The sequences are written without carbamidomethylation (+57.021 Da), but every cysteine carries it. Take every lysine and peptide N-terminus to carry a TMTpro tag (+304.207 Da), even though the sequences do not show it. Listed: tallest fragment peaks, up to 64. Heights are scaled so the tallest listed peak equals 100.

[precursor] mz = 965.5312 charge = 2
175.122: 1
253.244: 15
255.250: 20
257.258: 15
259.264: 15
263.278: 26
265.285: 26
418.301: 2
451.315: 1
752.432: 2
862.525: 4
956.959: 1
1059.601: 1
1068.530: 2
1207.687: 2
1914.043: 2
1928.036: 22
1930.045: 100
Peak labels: 418.30 = b1, 451.32 = y1, 862.53 = y5, 1068.53 = b6, 1930.05 = prec
Suggested sequence: LWFSDDPNVTK
Posterior probability: 0.75

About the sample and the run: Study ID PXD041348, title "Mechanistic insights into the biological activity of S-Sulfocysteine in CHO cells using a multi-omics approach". The analysed material came from Cricetulus griseus. Recorded for this sample: run type: fraction series; strain: CHO-K1 GS; material: cells; extract: tryptic peptides, high pH reversed-phase fraction; fraction: fraction 3. Enzyme used for proteolysis: trypsin. These spectra were measured on timsTOF Pro.